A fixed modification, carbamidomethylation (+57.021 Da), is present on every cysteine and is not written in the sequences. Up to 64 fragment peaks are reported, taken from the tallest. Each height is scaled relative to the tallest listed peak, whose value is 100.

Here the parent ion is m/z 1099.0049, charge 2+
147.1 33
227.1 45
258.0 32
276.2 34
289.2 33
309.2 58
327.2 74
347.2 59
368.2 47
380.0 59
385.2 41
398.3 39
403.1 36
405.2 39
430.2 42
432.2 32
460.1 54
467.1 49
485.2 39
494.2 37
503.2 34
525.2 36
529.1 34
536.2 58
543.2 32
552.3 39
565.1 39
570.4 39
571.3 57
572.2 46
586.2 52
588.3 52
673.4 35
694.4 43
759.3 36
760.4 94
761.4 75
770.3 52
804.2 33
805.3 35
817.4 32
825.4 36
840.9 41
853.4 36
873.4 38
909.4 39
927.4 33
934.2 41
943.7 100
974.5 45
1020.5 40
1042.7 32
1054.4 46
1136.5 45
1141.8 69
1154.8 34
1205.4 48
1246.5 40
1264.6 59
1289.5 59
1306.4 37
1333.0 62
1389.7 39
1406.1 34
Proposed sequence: YSFTSSLM[Oxidation]EDFIGDQLAEK
Est. probability: 99%
Other possibilities: nothing close
PTMs: oxidation on M8
Monoisotopic mass: 2195.9933 Da
Precursor mass error: +0.9 ppm
Share of listed intensity explained: 19%
Bond coverage: 11 of 18
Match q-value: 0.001
Protein match: ORC1/DEAH AAA+ ATPase domain-containing protein (Tery_1785, Q114N0)
Residues: 352-370
Observed mass: 2195.995 Da
Order not fixed by the main ion series: Y1-S5, L7-M8, E9-D10, G13-D14
What each peak is:
147.1 33 y1+
227.1 45 unassigned
258.0 32 unassigned
276.2 34 y2+
289.2 33 unassigned
309.2 58 unassigned
327.2 74 unassigned
347.2 59 y3+
368.2 47 unassigned
380.0 59 unassigned
385.2 41 unassigned
398.3 39 unassigned
403.1 36 unassigned
405.2 39 unassigned
430.2 42 unassigned
432.2 32 unassigned
460.1 54 y4+
467.1 49 unassigned
485.2 39 unassigned
494.2 37 unassigned
503.2 34 unassigned
525.2 36 unassigned
529.1 34 unassigned
536.2 58 unassigned
543.2 32 unassigned
552.3 39 unassigned
565.1 39 unassigned
570.4 39 unassigned
571.3 57 unassigned
572.2 46 unassigned
586.2 52 b5+
588.3 52 y5+
673.4 35 b6+
694.4 43 unassigned
759.3 36 unassigned
760.4 94 y7+
761.4 75 unassigned
770.3 52 unassigned
804.2 33 unassigned
805.3 35 unassigned
817.4 32 unassigned
825.4 36 unassigned
840.9 41 unassigned
853.4 36 unassigned
873.4 38 y8+
909.4 39 unassigned
927.4 33 unassigned
934.2 41 unassigned
943.7 100 unassigned
974.5 45 unassigned
1020.5 40 y9+
1042.7 32 unassigned
1054.4 46 unassigned
1136.5 45 unassigned
1141.8 69 unassigned
1154.8 34 unassigned
1205.4 48 unassigned
1246.5 40 unassigned
1264.6 59 y11+
1289.5 59 unassigned
1306.4 37 unassigned
1333.0 62 unassigned
1389.7 39 unassigned
1406.1 34 unassigned

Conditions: This one is from Trichodesmium erythraeum IMS101. Sample details: strain: IMS101. Proteins were cut into peptides with trypsin. The instrument was Orbitrap Fusion. Fragment masses are of low resolution, good to about 0.5 m/z.